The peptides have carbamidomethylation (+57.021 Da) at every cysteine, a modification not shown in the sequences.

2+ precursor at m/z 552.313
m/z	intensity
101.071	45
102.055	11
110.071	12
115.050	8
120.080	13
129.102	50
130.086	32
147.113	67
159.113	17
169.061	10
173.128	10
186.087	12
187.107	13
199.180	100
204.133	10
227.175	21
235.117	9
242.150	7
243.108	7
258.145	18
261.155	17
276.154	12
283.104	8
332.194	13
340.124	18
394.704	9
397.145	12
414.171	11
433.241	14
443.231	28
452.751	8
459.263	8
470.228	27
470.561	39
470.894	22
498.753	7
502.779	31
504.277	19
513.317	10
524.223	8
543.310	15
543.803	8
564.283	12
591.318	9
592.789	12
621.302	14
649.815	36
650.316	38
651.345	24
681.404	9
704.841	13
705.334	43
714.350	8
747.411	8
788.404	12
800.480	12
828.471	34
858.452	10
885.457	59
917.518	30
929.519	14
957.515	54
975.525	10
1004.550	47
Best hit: VSGIRPAFEK
Certainty: confident
PTMs: none
Intensity explained: 40%
Bonds covered: 7 of 9
Measured neutral mass: 1102.611 Da
Residues whose order the peaks leave open: G3-I4, P6-A7
Fragment annotation:
101.071	45	?
102.055	11	immonium E
110.071	12	?
115.050	8	?
120.080	13	immonium F
129.102	50	y_1-H2O
130.086	32	y_1-NH3
147.113	67	y_1
159.113	17	a_2
169.061	10	?
173.128	10	?
186.087	12	?
187.107	13	b_2
199.180	100	?
204.133	10	?
227.175	21	?
235.117	9	?
242.150	7	?
243.108	7	?
258.145	18	y_2-H2O
261.155	17	?
276.154	12	y_2
283.104	8	?
332.194	13	?
340.124	18	?
394.704	9	?
397.145	12	?
414.171	11	?
433.241	14	?
443.231	28	?
452.751	8	?
459.263	8	y_8++
470.228	27	?
470.561	39	?
470.894	22	?
498.753	7	?
502.779	31	y_9++
504.277	19	?
513.317	10	b_5
524.223	8	?
543.310	15	parent-H2O++
543.803	8	parent-NH3++
564.283	12	?
591.318	9	y_5
592.789	12	?
621.302	14	?
649.815	36	?
650.316	38	?
651.345	24	?
681.404	9	b_7
704.841	13	?
705.334	43	?
714.350	8	?
747.411	8	y_6
788.404	12	?
800.480	12	a_8
828.471	34	b_8
858.452	10	?
885.457	59	?
917.518	30	y_8
929.519	14	a_9
957.515	54	b_9
975.525	10	?
1004.550	47	y_9
Probably mixed in: LIQGGGGGQPHFATAGGK, charge 3, m/z 551.62; its peaks: y_2 204.133, b_2 227.175, y_3 261.155, y_4 332.194, y_5 433.241, y_6 504.277, y_7 651.345, y_8 788.404, y_9 885.457

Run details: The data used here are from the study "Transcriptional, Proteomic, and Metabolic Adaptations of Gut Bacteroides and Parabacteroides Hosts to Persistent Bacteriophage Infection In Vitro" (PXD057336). Digestion enzyme: trypsin. These are HCD spectra acquired on Orbitrap Exploris 480.